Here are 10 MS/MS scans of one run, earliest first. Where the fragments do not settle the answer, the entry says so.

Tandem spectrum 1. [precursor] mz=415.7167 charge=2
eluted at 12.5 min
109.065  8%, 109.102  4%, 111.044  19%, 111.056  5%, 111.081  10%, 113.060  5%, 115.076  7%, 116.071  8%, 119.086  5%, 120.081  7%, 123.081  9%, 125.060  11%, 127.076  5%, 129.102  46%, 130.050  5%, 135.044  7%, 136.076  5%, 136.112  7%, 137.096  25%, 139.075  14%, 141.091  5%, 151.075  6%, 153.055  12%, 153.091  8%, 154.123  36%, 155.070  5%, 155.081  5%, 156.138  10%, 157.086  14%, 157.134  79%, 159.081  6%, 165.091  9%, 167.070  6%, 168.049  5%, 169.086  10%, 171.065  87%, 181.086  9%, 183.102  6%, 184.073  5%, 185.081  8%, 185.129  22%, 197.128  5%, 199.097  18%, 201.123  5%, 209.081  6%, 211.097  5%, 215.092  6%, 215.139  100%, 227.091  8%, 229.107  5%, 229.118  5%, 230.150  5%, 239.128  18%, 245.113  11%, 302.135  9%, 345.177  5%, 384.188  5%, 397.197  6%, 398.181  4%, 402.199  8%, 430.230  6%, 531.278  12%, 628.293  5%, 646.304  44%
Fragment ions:
ion	m/z
y(2)	245.113
y(3)	302.135
y(4)	430.230
y(5)	531.278
y(6)	646.304
b(2)	185.129
y(1)-H2O	130.050
y(6)-H2O	628.293
a(2)	157.134
int DTK	345.177
int DTKG	402.199
First choice: ALDTKGPE (0.95)

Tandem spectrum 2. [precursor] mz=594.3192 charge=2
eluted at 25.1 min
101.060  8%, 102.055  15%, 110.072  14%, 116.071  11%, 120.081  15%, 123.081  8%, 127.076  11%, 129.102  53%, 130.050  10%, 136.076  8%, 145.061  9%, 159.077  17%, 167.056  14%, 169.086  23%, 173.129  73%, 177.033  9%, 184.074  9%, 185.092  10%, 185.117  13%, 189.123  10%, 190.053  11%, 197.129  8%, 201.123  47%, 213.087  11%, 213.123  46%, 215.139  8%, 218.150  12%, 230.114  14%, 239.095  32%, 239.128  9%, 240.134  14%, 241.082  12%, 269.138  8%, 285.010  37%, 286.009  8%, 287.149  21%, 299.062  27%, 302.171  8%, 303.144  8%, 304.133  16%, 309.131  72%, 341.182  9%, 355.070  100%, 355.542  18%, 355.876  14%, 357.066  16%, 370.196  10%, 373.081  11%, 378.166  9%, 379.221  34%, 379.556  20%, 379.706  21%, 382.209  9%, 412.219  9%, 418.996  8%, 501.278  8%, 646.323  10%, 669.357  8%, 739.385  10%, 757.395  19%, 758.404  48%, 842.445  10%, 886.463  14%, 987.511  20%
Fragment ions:
ion	m/z
y(2)	218.150
y(7)	758.404
y(7)^2+	379.706
y(9)	886.463
y(10)	987.511
b(2)	201.123
b(3)	302.171
b(4)-H2O	341.182
b(5)-H2O	412.219
a(2)	173.129
int TGA	230.114
int PESVQK	669.357
Imm-E	102.055
First choice: SLTGAPESVQKA (0.85); none of these (0.15)

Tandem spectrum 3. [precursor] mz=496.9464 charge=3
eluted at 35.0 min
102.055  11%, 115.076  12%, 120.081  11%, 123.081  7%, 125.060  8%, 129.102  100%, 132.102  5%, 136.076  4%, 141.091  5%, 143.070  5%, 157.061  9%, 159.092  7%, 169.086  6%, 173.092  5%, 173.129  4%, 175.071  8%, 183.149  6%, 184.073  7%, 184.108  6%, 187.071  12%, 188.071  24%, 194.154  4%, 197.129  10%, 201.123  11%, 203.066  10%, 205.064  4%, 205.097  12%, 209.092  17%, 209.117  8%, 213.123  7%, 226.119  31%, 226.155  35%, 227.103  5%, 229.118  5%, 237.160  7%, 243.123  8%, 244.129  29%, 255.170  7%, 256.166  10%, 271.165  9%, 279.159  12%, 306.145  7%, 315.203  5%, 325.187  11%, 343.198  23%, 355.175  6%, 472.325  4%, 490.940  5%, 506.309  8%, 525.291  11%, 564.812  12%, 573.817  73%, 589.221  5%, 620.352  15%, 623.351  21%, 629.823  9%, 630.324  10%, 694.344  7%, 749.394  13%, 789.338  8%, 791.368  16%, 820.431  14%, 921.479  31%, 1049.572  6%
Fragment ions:
ion	m/z
y(1)	132.102
y(4)	506.309
y(5)	620.352
y(6)	749.394
y(7)	820.431
y(8)	921.479
y(9)	1049.572
y(9)^2+	525.291
y(10)^2+	573.817
y(11)^2+	623.351
b(2)	244.129
b(3)	343.198
y(10)-H2O^2+	564.812
b(2)-H2O	226.119
b(2)-NH3	227.103
b(3)-H2O	325.187
a(3)	315.203
parent-H2O^3+	490.940
Imm-E	102.055
Imm-F	120.081
First choice: DKVPKTAENFRAL (0.99)

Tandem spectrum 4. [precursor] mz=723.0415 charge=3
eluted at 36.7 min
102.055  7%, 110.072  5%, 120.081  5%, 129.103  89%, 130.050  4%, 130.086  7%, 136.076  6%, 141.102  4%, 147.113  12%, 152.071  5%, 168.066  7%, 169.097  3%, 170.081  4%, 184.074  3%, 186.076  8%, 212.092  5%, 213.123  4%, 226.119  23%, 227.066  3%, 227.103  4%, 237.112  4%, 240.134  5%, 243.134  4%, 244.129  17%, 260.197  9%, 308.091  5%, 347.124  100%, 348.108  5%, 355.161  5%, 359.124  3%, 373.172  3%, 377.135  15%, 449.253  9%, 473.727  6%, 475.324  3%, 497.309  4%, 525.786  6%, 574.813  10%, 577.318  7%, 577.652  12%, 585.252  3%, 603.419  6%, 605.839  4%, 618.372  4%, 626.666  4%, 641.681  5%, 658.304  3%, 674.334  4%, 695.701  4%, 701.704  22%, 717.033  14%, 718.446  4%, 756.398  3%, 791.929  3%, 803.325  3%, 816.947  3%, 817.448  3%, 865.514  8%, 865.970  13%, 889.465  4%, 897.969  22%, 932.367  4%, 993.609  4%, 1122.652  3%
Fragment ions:
ion	m/z
y(11)	932.367
b(7)	865.514
b(9)	1122.652
b(10)^2+	618.372
b(18)-NH3^2+	897.969
parent-H2O^3+	717.033
Imm-Y	136.076
First choice: TRTPPRRRTLSGSGSGSGSSY (0.35); none of these (0.65)

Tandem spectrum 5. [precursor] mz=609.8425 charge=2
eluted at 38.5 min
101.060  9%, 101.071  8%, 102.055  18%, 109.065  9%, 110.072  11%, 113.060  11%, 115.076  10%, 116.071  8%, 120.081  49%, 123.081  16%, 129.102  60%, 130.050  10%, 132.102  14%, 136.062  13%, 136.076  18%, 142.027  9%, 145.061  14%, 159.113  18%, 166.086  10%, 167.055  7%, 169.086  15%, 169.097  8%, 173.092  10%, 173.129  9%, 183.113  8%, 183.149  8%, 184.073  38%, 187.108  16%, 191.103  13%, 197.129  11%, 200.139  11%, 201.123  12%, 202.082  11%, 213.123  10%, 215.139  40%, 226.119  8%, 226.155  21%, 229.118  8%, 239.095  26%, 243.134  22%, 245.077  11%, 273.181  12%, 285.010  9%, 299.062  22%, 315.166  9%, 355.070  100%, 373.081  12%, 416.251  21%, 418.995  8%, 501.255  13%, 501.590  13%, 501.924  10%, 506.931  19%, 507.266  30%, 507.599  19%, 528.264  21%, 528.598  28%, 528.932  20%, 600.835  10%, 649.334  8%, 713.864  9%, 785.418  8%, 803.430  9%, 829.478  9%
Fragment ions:
ion	m/z
y(2)	191.103
y(4)	416.251
y(8)	829.478
b(2)	243.134
b(7)	803.430
y(2)-H2O	173.092
b(7)-H2O	785.418
a(1)	102.055
a(2)	215.139
parent-H2O^2+	600.835
Imm-F	120.081
First choice: ELFADKVPKTA (0.55); none of these (0.45)

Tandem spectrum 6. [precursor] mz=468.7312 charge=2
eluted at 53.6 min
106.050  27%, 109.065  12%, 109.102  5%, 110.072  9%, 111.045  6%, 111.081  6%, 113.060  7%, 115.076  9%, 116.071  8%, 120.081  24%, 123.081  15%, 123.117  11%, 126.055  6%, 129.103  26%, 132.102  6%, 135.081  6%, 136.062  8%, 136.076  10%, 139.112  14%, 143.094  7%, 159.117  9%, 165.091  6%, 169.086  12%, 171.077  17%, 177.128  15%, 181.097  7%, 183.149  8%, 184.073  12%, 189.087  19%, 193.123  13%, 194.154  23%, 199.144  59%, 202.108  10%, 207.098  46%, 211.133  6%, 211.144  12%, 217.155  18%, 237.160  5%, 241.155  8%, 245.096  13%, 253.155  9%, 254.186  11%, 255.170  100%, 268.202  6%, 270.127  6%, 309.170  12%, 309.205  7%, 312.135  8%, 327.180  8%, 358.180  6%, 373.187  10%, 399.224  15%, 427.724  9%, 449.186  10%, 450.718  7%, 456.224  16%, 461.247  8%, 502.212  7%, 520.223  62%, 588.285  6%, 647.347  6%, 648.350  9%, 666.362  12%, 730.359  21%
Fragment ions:
ion	m/z
y(1)	106.050
y(2)	207.098
b(2)	245.096
b(4)	449.186
b(5)	520.223
b(7)	730.359
y(2)-H2O	189.087
y(4)-H2O	399.224
b(2)-CH4SO	181.097
b(5)-CH4SO	456.224
b(5)-H2O	502.212
b(7)-CH4SO	666.362
int PGFA	373.187
Imm-F	120.081
First choice: M(ox)PGFAPLTS (0.95)

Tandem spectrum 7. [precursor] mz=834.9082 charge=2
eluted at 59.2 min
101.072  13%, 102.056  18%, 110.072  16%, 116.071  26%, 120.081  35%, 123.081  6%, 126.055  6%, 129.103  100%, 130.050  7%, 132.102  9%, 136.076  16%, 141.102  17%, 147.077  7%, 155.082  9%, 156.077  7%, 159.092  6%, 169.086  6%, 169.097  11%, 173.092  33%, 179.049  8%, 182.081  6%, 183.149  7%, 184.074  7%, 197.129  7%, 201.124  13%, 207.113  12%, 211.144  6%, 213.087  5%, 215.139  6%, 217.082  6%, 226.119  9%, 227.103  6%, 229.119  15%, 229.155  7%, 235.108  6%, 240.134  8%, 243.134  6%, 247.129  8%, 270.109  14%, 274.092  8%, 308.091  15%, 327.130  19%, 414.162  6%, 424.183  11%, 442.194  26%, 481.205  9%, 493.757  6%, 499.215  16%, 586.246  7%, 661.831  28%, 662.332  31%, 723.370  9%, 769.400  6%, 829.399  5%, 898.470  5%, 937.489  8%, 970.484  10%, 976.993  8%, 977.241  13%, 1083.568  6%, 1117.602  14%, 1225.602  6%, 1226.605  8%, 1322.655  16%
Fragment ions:
ion	m/z
y(1)	116.071
y(2)	173.092
y(5)	442.194
y(6)	499.215
y(7)	586.246
b(2)	211.144
b(10)	970.484
b(11)	1083.568
y(2)-H2O	155.082
y(3)-H2O	270.109
y(4)-H2O	327.130
y(5)-H2O	424.183
y(6)-H2O	481.205
a(2)	183.149
Imm-Q	101.072
Imm-E	102.056
First choice: LPSAGLSSQELSGPGDGP (0.90)

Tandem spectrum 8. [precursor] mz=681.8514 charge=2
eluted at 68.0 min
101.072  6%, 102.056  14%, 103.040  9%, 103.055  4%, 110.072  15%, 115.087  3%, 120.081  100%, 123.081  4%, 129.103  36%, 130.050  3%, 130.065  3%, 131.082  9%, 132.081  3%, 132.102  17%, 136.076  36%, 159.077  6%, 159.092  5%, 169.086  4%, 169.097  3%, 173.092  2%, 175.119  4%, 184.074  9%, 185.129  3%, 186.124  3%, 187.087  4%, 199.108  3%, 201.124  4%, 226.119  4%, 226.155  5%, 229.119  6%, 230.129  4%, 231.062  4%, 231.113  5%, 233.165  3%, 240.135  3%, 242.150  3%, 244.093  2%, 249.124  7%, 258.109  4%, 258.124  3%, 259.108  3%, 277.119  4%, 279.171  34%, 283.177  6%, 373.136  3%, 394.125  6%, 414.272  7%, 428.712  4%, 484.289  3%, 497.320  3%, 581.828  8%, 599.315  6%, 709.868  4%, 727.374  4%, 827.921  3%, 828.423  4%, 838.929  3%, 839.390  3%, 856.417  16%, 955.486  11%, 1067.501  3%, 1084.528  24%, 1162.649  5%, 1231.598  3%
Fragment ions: none made
First choice: not identified

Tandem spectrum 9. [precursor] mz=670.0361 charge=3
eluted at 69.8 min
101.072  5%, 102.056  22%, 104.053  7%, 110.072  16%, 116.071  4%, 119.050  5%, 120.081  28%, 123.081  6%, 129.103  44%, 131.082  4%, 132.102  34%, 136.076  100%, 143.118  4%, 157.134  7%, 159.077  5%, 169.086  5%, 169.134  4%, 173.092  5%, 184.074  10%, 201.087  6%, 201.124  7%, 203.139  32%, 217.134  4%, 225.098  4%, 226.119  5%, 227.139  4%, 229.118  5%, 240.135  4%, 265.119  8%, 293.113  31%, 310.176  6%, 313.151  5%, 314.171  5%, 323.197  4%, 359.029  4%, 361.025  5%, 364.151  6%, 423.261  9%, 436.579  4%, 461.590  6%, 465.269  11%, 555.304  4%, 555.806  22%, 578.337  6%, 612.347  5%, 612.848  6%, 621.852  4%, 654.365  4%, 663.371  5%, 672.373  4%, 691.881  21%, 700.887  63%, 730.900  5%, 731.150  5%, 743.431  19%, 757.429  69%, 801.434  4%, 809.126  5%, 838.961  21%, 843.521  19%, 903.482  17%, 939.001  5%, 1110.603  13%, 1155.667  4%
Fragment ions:
ion	m/z
y(1)	132.102
y(2)	203.139
b(8)	843.521
b(12)	1155.667
b(12)^2+	578.337
b(13)^2+	621.852
b(14)^2+	672.373
b(15)^2+	700.887
b(16)^2+	757.429
b(17)^2+	838.961
b(18)^2+	903.482
b(19)^2+	939.001
y(3)-H2O	314.171
b(13)-H2O^2+	612.848
b(14)-H2O^2+	663.371
b(15)-H2O^2+	691.881
int AS-CO	131.082
int AS	159.077
int EA-CO	173.092
int EA	201.087
int YE-CO	265.119
int YE	293.113
int PSGA	313.151
int YEA	364.151
Imm-E	102.056
Imm-F	120.081
Imm-Y	136.076
First choice: KGLFRAAVPSGASTGIYEAL (0.90)

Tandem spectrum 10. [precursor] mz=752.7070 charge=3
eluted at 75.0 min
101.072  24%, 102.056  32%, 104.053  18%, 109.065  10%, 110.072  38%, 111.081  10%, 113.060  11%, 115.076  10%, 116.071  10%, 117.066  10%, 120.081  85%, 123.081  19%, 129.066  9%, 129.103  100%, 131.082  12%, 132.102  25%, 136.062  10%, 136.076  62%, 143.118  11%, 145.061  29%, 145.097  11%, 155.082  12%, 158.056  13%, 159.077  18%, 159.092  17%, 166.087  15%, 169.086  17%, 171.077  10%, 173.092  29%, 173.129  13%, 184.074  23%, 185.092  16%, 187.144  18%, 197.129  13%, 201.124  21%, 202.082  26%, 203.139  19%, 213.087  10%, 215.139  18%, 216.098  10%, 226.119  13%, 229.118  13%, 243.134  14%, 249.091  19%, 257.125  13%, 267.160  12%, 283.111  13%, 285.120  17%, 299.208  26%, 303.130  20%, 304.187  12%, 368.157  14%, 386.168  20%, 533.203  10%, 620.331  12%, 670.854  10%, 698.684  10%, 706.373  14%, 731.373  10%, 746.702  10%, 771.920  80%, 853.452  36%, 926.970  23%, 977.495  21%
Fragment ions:
ion	m/z
y(1)	132.102
y(2)	203.139
y(3)	304.187
y(14)^2+	771.920
y(15)^2+	853.452
y(16)^2+	926.970
y(17)^2+	977.495
b(2)	145.061
b(3)	202.082
b(4)	303.130
b(3)-H2O	184.074
b(4)-H2O	285.120
b(5)-H2O	386.168
b(6)-H2O	533.203
a(2)	117.066
parent-CH4SO^3+	731.373
parent-H2O^3+	746.702
int GGT	216.098
Imm-Q	101.072
Imm-E	102.056
Imm-M	104.053
Imm-Y	136.076
First choice: SGGTTM(ox)YPGIADRMQKEITAL (0.90)

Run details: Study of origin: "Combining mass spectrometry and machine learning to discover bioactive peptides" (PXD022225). The sample originates from Mus musculus. Peptidome map of seven metabolically active mouse tissues (liver, muscle, ileum, brain, pancreas, epididymal and subcutaneous fat) from four diabetes-research mouse groups: leptin receptor-deficient db/db versus db/+ on C57BL/KS, and C57BL/6J on low-fat versus high-fat diet, with 12 animals per group. The data were used to train a machine learning model that ranks candidate bioactive peptides, some of which were then tested for function. The sample: material: brain; strain: C57BL/KS; genotype: Lepr db/+; health: lean control; time: age 15 weeks. Digestion: none; peptides measured without protease treatment. Spectra were acquired by HCD fragmentation.